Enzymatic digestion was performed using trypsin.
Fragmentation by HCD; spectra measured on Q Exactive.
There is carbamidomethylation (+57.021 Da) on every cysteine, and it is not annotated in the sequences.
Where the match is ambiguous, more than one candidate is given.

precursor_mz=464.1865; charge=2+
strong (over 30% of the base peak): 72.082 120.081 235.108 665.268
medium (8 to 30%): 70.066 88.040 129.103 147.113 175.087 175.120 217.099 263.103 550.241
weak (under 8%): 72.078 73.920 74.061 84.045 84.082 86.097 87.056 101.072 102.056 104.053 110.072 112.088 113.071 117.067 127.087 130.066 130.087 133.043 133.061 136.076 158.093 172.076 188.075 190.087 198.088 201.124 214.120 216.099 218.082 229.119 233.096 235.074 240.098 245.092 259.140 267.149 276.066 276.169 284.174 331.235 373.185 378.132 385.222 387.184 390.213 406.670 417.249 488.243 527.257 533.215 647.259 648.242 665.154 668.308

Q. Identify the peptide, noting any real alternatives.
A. DFDCNTR, confident, 99%

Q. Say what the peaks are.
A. 74.061 is imm(T), 87.056 is imm(N), 88.040 is a1, 112.088 is imm(R-NH3), 120.081 is imm(F), 133.043 is imm(C(cam)), 158.093 is y1-NH3, 175.120 is y1, 198.088 is int NT-H2O, 216.099 is int NT, 235.108 is a2, 245.092 is b2-H2O, 259.140 is y2-NH3, 263.103 is b2, 276.066 is int DC, 276.169 is y2, 373.185 is y3-NH3, 378.132 is b3, 390.213 is y3, 406.670 is y6^2, 533.215 is y4-NH3, 550.241 is y4, 647.259 is y5-H2O, 648.242 is y5-NH3, 665.268 is y5

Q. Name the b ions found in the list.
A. b2 and b3.

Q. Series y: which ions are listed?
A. y1, y2, y3, y4, y5 and y6.